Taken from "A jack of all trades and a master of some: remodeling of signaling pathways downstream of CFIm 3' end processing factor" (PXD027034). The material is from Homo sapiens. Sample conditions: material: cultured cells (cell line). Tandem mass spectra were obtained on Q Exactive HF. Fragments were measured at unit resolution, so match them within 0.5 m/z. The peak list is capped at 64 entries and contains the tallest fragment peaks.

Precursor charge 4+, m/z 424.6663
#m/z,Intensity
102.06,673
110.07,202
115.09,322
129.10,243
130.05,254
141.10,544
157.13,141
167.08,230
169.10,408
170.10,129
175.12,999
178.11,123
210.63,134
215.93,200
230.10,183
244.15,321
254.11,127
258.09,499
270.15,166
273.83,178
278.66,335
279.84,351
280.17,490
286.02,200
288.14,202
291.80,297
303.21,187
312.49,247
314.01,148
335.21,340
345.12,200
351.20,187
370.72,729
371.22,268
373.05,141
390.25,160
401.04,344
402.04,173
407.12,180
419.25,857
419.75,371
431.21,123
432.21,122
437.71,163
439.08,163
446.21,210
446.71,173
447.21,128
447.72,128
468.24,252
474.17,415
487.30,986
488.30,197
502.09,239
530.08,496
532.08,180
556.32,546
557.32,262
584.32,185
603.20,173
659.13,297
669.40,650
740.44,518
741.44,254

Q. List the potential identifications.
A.
1. SERDC[Carbamidomethyl]SC[Carbamidomethyl]M[Oxidation]S[Phospho]GRVR (very likely)

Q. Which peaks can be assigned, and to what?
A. 157.13 [y1-H2O]; 175.12 [y1]; 345.12 [a3]; 373.05 [b3]; 401.04 [y6²⁺]; 487.30 [y4]; 556.32 [y5-H3PO4 or b9-H3PO4²⁺]; 740.44 [y11²⁺]

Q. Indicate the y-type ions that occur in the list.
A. y1, y4, y6 and y11.